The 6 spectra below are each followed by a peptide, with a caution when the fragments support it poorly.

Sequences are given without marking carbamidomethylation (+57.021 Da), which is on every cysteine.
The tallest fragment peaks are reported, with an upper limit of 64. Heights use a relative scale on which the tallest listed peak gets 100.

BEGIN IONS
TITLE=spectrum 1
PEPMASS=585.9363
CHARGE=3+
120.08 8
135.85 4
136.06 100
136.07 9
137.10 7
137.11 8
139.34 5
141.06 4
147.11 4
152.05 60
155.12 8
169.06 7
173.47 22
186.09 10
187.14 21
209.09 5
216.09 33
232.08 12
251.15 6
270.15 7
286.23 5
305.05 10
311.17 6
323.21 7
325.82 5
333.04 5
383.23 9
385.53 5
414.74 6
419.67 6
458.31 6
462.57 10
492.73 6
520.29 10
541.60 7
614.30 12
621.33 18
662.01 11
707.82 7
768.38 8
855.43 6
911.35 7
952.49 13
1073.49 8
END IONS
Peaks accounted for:
155.12	y1
270.15	y2
383.23	y3
520.29	y4
621.33	y5
311.17	y5(2+)
855.43	y7
952.49	y8
186.09	b2
137.11	y1-H2O
169.06	b2-NH3
120.08	imm(F)
Sequence: ANNIHSS(+79.97)PSFTHLDK(+8.01)
How sure: likely
Other candidates: ANNIHS(+79.97)SPSFTHLDK(+8.01) - long shot
Taxon: Homo sapiens; Observed mass: 1754.787 Da

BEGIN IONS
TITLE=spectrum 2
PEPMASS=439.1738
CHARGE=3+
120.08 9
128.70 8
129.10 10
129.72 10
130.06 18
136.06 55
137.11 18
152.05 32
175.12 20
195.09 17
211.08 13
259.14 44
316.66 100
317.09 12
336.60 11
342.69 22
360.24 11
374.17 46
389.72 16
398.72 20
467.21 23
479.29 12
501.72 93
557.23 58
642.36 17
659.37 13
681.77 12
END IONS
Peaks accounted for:
175.12	y1
259.14	y4(2+)
316.66	y5(2+)
374.17	y6(2+)
467.21	y7(2+)
501.72	y8-H3PO4(2+)
Sequence: SQS(+79.97)WDDRGER
How sure: very likely
Other candidates: S(+79.97)QSWDDRGER - long shot
Formula: C49H75N18O23P; Taxon: Homo sapiens; Observed mass: 1314.500 Da

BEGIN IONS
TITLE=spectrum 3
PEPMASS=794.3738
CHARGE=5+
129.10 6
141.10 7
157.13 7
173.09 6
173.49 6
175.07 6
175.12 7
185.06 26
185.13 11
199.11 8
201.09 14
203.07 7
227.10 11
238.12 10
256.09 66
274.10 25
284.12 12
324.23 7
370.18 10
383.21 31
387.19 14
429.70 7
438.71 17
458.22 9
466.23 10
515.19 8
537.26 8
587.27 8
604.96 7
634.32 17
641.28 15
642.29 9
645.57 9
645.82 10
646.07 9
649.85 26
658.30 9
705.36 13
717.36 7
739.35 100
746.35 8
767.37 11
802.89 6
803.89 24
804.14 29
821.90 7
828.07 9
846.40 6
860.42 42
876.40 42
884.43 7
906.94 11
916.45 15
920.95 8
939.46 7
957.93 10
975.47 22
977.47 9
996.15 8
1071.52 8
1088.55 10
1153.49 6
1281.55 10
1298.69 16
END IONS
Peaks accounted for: nothing assigned
Sequence: not identified
Observed mass: 3966.833 Da

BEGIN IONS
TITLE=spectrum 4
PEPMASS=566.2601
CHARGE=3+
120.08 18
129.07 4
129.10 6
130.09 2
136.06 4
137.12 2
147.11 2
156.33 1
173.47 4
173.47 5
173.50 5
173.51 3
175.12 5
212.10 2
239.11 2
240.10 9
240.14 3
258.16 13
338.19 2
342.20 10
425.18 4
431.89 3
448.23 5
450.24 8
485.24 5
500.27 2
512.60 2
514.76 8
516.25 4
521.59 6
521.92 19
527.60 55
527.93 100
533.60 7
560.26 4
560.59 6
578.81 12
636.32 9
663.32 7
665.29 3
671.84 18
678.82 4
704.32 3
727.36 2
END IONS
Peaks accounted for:
175.12	y1
258.16	y4(2+)
665.29	y5-NH3
342.20	y6-H3PO4(2+)
450.24	y8-H3PO4(2+)
514.76	y9-H3PO4(2+)
578.81	y10-H3PO4(2+)
636.32	y11-H3PO4(2+)
671.84	y12-H3PO4(2+)
239.11	b2-H2O
240.10	b2-NH3
425.18	b4-H2O
533.60	p-H3PO4(3+)
560.26	p-H2O(3+)
560.59	p-NH3(3+)
Sequence: QQADKESEVS(+79.97)PSRR
How sure: very likely
Formula: C64H110N23O29P; Taxon: Homo sapiens; Observed mass: 1695.758 Da

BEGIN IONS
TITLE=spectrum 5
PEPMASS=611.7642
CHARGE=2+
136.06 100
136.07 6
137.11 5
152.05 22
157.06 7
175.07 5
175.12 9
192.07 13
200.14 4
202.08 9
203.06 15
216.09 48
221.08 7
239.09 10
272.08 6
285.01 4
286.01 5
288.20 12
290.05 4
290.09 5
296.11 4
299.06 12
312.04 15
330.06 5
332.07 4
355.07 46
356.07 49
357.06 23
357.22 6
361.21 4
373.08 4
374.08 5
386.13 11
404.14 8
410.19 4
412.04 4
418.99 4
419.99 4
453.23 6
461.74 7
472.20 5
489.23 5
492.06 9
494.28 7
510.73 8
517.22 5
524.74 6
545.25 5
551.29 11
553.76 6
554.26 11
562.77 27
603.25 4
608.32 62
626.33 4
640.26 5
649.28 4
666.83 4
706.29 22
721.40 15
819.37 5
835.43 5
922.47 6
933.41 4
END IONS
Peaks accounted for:
175.12	y1
288.20	y2
649.28	y5
706.29	y6
819.37	y7
410.19	y7(2+)
510.73	y9(2+)
203.06	b2
290.09	b3
404.14	b4
517.22	b5
357.22	y3-H3PO4
494.28	y4-H3PO4
551.29	y5-H3PO4
608.32	y6-H3PO4
721.40	y7-H3PO4
361.21	y7-H3PO4(2+)
835.43	y8-H3PO4
922.47	y9-H3PO4
461.74	y9-H3PO4(2+)
272.08	b3-H2O
386.13	b4-H2O
175.07	a2
489.23	a5
562.77	p-H3PO4(2+)
603.25	p-NH3(2+)
Sequence: SDSNLGGHS(+79.97)IR
How sure: near certain
Formula: C45H76N17O21P; Taxon: Homo sapiens; Observed mass: 1221.514 Da

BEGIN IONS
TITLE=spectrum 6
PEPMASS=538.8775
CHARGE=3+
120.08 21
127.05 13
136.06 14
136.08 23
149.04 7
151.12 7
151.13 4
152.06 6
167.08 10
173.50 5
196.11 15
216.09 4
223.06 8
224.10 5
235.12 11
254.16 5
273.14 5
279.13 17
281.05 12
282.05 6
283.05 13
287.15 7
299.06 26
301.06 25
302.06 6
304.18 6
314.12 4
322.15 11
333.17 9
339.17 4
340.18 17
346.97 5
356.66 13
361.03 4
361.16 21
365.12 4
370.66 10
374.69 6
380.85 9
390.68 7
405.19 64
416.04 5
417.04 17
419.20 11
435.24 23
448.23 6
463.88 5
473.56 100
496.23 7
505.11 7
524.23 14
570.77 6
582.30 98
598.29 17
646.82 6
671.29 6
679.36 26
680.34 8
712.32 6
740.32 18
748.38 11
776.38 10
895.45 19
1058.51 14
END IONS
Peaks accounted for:
279.13	y2
435.24	y3
582.30	y4
679.36	y5
340.18	y5(2+)
748.38	y6-H3PO4
374.69	y6-H3PO4(2+)
895.45	y7-H3PO4
448.23	y7-H3PO4(2+)
1058.51	y8-H3PO4
598.29	y9-H3PO4(2+)
646.82	y10-H3PO4(2+)
127.05	b2-H3PO4
224.10	b3-H3PO4
361.16	b4-H3PO4
524.23	b5-H3PO4
671.29	b6-H3PO4
235.12	int PH
254.16	int RP
304.18	int FR
120.08	imm(F)
136.08	imm(Y)
Sequence: GS(+79.97)PHYFS(+79.97)PFRPY
How sure: near certain
Formula: C71H93N17O23P2; Taxon: Homo sapiens; Observed mass: 1613.611 Da

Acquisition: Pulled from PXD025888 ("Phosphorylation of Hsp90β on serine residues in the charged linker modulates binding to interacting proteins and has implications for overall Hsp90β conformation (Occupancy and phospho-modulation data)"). Organism(s): Homo sapiens. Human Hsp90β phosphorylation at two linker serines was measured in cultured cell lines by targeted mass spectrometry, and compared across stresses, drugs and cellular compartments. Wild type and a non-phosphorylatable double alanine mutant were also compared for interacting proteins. Measured on Orbitrap Fusion.